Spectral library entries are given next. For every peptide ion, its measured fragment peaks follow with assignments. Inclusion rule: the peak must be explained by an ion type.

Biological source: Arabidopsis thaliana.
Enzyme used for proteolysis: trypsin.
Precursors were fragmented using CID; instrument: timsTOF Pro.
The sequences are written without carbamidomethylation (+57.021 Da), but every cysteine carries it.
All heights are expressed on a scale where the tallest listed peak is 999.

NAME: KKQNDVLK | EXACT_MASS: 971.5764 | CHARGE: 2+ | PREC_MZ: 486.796
# Product m/z, I(rel), label
260.20, 73, y2
358.14, 76, int. QND
385.26, 114, b3
456.29, 35, y4-H2O
478.29, 97, prec-NH3++
571.32, 43, y5-NH3
588.34, 110, y5
614.34, 174, b5
696.37, 100, b6-NH3
698.40, 43, y6-H2O
699.37, 51, y6-NH3
713.40, 252, b6
716.39, 44, y6
809.46, 85, b7-NH3
826.49, 170, b7
844.50, 241, y7
972.59, 999, prec
Confidence in the match: secure, 99%

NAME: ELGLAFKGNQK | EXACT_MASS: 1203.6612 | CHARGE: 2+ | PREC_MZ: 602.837
# Product m/z, I(rel), label
215.14, 51, a2
225.13, 28, b2-H2O
276.18, 38, int. FK
284.20, 27, int. LGL
300.16, 99, b3
389.22, 122, y3
395.23, 98, b4-H2O
446.24, 204, y4
557.31, 83, y5-NH3
574.34, 419, y5
631.35, 39, b6
704.38, 140, y6-NH3
721.41, 470, y6
775.43, 277, y7-NH3
792.45, 551, y7
905.54, 167, y8
945.52, 48, y9-NH3
962.56, 784, y9
1075.65, 234, y10
1204.69, 999, prec
Confidence in the match: secure, 99%

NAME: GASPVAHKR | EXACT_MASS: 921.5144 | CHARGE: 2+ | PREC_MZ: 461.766
# Product m/z, I(rel), label
216.10, 75, b3
354.23, 88, y6++
397.74, 357, y7++
423.26, 154, y3-NH3
424.25, 133, y8-H2O++
440.28, 390, y3
494.29, 123, y4-NH3
511.31, 855, y4
610.39, 681, y5
707.44, 999, y6
794.47, 174, y7
Confidence in the match: secure, 99%